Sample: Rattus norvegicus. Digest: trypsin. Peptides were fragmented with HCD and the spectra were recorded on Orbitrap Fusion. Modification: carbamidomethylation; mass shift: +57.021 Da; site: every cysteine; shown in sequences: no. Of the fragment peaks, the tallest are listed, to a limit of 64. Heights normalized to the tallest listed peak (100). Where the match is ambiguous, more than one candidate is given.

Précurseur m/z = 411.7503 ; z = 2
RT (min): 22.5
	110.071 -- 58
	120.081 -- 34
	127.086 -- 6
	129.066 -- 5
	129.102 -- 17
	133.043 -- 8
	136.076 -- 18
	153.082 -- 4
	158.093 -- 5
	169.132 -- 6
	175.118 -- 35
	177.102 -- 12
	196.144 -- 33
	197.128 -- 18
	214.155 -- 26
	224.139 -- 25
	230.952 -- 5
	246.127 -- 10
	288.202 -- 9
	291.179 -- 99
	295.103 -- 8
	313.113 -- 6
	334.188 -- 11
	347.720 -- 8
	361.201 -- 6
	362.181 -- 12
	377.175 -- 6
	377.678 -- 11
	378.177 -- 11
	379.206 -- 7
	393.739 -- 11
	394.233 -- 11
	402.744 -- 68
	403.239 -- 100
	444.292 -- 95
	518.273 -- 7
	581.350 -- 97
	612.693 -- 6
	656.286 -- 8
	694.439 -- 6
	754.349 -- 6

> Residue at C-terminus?
Arginine [R].

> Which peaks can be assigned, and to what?
y_1 +R = 175.118, y_2 +L = 288.202, y_4 +GV = 444.292, y_5 +H = 581.350, y_5++ = 291.179, y_6 +L = 694.439, y_6++ = 347.720, b_3 +QLH = 379.206, y_1-NH3 = 158.093, b_2-H2O = 224.139, b_3-H2O = 361.201, b_3-NH3 = 362.181, b_5-NH3 = 518.273, a_2 = 214.155, p-H2O++ = 402.744, p-NH3++ = 403.239, immonium H = 110.071

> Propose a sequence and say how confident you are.
QLHGVLR
Certainty: high
Also possible: none found

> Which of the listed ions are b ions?
b3.

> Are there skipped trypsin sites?
No missed cleavages.